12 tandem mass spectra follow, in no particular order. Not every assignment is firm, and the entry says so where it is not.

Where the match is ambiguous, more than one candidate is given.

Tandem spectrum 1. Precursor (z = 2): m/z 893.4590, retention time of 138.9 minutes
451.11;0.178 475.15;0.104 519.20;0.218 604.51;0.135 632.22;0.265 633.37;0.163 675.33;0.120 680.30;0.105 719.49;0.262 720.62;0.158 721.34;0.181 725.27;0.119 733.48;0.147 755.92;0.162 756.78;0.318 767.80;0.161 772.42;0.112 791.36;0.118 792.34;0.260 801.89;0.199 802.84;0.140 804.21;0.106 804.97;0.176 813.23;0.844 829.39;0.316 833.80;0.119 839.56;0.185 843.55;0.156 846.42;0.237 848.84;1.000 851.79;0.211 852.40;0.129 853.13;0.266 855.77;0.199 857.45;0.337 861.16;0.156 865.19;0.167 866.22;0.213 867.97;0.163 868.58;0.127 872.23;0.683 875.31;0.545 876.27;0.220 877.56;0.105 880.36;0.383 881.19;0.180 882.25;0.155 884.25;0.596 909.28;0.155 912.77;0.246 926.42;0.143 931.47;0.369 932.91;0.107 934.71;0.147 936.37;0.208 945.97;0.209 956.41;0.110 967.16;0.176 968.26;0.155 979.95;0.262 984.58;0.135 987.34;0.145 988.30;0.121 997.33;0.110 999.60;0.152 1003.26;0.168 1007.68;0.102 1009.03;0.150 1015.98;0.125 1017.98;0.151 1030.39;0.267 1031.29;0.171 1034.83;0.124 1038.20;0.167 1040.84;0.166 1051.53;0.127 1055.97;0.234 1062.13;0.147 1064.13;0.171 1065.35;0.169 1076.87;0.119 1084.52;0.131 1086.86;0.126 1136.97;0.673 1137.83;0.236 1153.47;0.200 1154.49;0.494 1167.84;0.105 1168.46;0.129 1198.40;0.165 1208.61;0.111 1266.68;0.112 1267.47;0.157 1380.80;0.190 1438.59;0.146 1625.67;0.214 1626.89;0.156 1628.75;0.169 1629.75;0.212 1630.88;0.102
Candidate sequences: unknown
Precursor neutral mass: 1784.903 Da

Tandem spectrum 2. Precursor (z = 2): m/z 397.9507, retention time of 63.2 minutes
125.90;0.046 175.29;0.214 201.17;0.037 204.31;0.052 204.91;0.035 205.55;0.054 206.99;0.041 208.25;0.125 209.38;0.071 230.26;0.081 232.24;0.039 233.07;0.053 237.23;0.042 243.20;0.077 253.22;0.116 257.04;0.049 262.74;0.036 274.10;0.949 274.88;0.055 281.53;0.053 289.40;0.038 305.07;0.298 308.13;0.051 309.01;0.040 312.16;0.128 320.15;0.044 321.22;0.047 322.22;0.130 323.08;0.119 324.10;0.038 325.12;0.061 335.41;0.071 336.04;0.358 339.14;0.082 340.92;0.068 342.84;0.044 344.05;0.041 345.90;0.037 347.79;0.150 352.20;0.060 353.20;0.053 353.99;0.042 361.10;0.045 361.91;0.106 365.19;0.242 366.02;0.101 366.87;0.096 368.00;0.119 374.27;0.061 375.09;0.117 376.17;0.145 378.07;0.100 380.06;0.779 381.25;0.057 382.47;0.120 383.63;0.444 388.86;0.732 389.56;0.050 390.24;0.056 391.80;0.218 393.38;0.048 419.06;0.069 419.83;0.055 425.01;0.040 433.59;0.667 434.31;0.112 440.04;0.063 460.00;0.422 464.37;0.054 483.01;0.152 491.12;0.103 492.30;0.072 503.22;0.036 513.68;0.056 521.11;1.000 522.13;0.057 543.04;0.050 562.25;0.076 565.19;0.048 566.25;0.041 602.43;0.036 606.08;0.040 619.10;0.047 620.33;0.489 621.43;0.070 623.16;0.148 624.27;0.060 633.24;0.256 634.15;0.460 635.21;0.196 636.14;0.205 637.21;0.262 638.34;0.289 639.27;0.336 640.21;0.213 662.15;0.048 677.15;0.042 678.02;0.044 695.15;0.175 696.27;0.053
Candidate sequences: unknown
Precursor neutral mass: 793.887 Da

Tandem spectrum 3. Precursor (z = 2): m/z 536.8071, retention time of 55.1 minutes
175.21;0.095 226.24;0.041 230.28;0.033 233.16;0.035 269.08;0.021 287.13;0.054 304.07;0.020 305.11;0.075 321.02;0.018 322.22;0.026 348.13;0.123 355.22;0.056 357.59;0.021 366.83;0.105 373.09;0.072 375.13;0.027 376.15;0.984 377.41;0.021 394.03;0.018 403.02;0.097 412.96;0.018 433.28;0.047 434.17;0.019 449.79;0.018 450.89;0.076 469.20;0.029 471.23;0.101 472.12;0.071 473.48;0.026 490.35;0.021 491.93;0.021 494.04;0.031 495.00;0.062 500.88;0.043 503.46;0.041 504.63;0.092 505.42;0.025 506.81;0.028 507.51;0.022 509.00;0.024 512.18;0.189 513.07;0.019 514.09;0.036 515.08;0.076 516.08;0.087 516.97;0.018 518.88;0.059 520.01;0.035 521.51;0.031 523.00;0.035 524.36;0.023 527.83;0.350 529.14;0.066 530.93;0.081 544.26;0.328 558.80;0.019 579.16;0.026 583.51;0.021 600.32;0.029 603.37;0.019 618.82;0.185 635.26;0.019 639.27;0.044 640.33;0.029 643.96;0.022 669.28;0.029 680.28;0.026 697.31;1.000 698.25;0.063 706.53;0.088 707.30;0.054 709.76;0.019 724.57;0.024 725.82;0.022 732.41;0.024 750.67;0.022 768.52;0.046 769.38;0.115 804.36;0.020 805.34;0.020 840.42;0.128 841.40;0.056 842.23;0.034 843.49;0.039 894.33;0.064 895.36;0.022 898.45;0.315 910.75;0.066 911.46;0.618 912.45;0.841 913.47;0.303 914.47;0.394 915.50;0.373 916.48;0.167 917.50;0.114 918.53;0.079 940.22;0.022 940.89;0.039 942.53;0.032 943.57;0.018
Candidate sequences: unknown
Precursor neutral mass: 1071.600 Da

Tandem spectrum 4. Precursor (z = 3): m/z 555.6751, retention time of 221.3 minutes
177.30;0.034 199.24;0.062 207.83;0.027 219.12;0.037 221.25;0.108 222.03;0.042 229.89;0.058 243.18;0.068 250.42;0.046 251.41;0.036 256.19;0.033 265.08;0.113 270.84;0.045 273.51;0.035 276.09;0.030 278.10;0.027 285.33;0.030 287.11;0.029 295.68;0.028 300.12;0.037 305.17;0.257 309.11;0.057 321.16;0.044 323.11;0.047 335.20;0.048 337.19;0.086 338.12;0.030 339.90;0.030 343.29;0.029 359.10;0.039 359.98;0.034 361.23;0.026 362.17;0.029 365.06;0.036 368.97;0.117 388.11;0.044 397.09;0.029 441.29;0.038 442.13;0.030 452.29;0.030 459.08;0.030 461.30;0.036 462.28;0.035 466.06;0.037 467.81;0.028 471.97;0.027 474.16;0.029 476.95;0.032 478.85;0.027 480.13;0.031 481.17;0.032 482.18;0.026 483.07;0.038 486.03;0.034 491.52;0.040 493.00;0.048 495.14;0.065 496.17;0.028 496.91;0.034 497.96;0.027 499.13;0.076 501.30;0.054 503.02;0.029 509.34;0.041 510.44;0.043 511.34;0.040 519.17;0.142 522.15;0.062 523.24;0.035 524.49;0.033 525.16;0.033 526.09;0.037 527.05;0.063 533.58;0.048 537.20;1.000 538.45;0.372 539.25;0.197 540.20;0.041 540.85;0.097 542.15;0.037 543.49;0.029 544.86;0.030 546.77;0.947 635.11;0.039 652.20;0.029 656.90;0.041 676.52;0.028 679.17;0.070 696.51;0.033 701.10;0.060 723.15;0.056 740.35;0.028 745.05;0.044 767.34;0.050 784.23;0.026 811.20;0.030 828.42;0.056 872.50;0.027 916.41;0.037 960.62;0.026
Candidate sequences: none found
Precursor neutral mass: 1664.003 Da

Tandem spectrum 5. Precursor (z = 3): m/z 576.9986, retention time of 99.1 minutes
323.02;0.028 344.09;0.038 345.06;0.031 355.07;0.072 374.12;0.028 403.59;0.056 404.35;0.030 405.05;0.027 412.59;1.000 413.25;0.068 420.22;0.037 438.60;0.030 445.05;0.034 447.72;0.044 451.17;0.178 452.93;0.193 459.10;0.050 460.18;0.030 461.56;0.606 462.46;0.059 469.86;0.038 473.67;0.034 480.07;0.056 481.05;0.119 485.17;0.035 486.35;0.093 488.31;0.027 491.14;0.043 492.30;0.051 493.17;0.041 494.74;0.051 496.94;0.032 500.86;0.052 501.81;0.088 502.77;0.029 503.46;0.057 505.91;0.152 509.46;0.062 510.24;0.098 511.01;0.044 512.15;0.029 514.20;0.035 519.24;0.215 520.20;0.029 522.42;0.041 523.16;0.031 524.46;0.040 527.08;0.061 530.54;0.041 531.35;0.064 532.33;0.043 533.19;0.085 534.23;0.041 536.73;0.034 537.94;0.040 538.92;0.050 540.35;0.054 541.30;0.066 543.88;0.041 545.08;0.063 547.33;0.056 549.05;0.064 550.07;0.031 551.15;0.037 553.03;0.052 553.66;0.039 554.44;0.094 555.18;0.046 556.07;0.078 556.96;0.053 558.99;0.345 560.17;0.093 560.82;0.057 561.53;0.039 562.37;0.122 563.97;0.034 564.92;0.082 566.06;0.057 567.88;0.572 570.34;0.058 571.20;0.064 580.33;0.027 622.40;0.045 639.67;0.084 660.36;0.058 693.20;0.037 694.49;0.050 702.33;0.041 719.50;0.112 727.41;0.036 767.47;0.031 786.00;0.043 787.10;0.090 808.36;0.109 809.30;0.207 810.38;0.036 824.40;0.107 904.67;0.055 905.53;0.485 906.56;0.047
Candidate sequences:
  [TMTpro]-IDSVWPFEK[TMTpro]	0.95
Elemental formula: C70[13C]14H127N13[15N]4O21; Explained intensity: 29%; Organism: Mus musculus; Precursor neutral mass: 1727.974 Da
Peak labels:
412.59: y4++
905.53: b5+
451.17: y1+
505.91: y5++
562.37: y2-H2O+
719.50: b4+
824.40: y4+
501.81: b6++
533.19: b2+
639.67: b8++
906.56: b5+ iso1
727.41: y3+
580.33: y2+

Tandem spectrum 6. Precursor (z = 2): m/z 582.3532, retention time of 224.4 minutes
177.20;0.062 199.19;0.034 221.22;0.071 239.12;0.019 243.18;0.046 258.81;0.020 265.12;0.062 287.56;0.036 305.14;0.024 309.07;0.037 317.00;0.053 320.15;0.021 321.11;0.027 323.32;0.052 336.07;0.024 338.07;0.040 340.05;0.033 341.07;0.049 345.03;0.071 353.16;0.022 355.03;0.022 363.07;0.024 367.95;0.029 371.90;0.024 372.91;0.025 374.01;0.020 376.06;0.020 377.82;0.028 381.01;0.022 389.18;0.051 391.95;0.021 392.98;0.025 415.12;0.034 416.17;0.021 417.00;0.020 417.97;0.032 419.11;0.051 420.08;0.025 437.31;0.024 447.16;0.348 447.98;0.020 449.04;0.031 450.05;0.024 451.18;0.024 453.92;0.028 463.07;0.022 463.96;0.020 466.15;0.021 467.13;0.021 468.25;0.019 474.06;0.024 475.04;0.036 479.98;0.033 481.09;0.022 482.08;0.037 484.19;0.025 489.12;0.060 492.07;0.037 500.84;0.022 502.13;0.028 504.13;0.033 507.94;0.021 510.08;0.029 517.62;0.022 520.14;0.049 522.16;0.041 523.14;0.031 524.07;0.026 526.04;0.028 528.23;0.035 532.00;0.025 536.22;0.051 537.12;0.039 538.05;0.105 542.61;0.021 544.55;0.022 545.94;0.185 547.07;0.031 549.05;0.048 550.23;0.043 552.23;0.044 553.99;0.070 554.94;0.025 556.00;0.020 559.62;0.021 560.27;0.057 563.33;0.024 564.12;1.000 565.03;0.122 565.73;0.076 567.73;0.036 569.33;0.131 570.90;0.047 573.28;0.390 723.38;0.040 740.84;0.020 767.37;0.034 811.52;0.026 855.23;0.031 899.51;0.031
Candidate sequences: unassigned
Precursor neutral mass: 1162.692 Da

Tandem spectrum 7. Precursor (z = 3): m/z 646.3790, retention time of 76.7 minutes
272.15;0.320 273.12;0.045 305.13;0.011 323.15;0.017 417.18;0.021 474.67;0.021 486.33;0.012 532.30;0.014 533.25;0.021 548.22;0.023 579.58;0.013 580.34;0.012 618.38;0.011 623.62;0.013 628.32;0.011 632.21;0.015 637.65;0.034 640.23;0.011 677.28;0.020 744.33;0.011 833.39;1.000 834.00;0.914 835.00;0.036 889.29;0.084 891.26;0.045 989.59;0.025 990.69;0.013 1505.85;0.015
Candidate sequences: unassigned
Precursor neutral mass: 1936.115 Da

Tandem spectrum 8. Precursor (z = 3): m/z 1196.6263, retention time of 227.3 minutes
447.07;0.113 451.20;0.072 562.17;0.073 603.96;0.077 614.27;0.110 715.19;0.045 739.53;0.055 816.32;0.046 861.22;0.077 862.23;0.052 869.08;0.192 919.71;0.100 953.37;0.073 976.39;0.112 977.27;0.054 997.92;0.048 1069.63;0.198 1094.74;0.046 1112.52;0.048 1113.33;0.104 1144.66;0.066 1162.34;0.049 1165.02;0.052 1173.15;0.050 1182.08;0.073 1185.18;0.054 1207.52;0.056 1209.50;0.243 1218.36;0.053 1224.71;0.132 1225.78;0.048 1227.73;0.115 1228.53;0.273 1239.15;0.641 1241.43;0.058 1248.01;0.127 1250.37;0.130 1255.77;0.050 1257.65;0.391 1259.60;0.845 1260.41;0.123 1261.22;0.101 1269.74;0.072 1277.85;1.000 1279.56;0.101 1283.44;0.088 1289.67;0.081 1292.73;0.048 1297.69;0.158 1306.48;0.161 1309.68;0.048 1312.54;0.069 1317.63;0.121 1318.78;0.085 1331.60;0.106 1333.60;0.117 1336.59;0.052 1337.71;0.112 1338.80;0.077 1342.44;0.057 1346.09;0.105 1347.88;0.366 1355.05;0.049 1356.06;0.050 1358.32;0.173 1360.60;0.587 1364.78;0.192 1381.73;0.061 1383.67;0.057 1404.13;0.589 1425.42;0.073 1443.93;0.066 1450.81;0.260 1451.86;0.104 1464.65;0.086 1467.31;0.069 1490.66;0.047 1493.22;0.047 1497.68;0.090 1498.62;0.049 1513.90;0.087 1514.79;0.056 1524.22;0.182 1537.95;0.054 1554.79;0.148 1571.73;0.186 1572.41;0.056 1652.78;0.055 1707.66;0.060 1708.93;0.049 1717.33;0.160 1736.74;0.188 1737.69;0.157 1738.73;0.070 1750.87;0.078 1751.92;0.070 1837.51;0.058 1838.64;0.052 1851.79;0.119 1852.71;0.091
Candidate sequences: no peptide assigned
Precursor neutral mass: 3586.857 Da

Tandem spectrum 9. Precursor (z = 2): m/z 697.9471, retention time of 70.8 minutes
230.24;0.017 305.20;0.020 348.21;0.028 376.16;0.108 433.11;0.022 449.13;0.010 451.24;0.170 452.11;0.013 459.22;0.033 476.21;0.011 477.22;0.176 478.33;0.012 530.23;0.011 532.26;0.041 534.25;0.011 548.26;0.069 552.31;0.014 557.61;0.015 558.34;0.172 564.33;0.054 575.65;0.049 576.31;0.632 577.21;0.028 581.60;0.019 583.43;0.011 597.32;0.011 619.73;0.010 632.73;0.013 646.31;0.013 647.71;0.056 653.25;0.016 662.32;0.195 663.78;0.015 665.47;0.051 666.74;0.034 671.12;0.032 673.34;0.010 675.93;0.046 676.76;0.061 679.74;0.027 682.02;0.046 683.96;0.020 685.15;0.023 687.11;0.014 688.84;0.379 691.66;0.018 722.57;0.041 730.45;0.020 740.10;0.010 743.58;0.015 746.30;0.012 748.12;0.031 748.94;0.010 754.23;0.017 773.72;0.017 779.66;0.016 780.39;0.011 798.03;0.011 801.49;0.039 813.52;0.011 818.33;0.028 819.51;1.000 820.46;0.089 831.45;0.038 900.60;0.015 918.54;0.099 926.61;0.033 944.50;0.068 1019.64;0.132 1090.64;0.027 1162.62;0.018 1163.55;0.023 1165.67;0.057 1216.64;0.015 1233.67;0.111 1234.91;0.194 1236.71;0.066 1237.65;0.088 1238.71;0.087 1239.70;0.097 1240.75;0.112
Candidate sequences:
  [TMTpro]-AAEALALK[TMTpro]	0.40
Precursor neutral mass: 1393.880 Da
Peak labels:
819.51: y5+
576.31: b3+
688.84: parent-H2O++
558.34: b3-H2O+
451.24: y1+
1019.64: y7+
376.16: b1+
820.46: y5+ iso1
548.26: a3+
944.50: b7+
564.33: y2+
801.49: y5-H2O+
831.45: b6+
926.61: b7-H2O+
348.21: a1+
577.21: b3+ iso1
730.45: y4-H2O+
452.11: y1+ iso1

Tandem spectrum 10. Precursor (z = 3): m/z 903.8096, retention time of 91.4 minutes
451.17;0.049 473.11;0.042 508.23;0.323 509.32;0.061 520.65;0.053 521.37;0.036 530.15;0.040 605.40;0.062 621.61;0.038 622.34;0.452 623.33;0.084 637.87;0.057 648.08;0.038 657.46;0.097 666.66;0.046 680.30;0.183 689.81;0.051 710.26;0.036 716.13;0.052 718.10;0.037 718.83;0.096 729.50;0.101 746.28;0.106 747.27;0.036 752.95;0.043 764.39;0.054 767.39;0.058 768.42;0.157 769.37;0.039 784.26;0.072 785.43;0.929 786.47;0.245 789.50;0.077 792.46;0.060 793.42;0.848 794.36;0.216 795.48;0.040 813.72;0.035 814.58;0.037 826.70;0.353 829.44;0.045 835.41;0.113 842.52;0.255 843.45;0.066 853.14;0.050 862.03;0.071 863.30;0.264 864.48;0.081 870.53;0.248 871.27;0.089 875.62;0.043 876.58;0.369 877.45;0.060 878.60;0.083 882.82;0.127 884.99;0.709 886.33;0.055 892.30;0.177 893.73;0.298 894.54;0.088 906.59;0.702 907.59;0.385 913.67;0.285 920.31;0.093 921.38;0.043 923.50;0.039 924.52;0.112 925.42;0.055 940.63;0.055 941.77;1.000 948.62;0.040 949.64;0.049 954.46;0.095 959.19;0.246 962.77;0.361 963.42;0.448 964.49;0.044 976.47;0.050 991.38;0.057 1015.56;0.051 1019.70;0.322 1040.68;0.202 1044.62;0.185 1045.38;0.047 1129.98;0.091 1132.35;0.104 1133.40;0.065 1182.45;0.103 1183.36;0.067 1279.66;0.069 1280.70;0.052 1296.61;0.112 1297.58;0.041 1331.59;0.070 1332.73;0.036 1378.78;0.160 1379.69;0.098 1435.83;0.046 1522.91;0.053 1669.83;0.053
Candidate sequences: not identified
Precursor neutral mass: 2708.407 Da

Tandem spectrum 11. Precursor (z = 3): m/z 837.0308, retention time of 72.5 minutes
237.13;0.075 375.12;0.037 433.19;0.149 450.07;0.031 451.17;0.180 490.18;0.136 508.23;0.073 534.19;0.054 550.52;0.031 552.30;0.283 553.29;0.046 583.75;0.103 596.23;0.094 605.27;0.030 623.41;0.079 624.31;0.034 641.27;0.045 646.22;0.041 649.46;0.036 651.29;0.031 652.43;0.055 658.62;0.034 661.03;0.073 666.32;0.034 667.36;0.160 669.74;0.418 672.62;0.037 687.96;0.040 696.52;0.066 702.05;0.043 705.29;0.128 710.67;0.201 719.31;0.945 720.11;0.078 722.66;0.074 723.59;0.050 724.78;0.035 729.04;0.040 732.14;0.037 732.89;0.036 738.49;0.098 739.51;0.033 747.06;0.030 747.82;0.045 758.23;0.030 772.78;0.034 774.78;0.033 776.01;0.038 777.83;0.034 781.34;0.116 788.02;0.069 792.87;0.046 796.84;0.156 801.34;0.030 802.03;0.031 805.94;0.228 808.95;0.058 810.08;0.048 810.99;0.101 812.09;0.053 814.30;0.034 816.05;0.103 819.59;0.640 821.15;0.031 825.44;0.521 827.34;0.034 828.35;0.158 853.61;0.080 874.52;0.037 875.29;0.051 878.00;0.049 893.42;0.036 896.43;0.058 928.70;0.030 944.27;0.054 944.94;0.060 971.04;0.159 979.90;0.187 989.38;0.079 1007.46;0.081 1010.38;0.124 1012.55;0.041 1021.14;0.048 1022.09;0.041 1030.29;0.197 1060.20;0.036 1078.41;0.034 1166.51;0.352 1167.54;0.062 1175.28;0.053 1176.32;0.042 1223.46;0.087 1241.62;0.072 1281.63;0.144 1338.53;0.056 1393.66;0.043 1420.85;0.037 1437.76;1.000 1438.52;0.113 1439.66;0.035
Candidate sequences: none found
Precursor neutral mass: 2508.071 Da

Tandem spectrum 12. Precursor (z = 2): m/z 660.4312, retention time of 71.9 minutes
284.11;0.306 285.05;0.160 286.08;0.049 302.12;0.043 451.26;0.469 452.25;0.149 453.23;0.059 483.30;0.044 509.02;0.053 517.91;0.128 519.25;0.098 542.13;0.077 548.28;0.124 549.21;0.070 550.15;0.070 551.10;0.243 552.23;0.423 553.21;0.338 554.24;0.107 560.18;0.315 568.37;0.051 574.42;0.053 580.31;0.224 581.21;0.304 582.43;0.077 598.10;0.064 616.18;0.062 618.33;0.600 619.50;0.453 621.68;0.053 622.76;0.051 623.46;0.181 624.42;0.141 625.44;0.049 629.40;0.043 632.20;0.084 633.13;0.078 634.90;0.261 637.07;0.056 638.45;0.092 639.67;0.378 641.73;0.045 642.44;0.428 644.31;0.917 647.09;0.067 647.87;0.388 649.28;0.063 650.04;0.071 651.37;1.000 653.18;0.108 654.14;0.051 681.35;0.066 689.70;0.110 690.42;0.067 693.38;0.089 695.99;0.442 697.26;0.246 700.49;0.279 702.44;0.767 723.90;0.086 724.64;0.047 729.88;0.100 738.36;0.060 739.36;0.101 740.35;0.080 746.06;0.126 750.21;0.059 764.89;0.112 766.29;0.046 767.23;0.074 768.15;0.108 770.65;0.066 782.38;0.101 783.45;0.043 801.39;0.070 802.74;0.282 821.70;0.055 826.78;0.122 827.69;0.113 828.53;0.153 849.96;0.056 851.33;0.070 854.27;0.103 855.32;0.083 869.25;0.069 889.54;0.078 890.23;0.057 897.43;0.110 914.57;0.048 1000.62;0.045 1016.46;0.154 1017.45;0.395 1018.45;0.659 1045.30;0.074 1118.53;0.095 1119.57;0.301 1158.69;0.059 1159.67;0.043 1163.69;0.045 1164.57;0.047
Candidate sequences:
  [TMTpro]-TLVPGPK[TMTpro]	0.45
Precursor neutral mass: 1318.848 Da
Peak labels:
651.37: parent-H2O++
702.44: y4+
618.33: b3+
451.26: y1+
452.25: y1+ iso1
548.28: y2+
519.25: b2+
801.39: y5+
914.57: y6+

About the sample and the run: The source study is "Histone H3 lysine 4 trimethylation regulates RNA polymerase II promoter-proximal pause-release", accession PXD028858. In terms of species, the sample is from Mus musculus. Sample details: strain: E14 embryonic stem cells, DPY30-mAID; material: cells; extract: immunoprecipitate; mixed conditions: vehicle (DMSO) 0 h and auxin 8 h; anti-RNA polymerase II and IgG control pull-downs. Proteins were digested with trypsin. Instrument: Orbitrap Fusion Lumos (fragmentation by CID). Fragment m/z values are accurate only to about 0.5.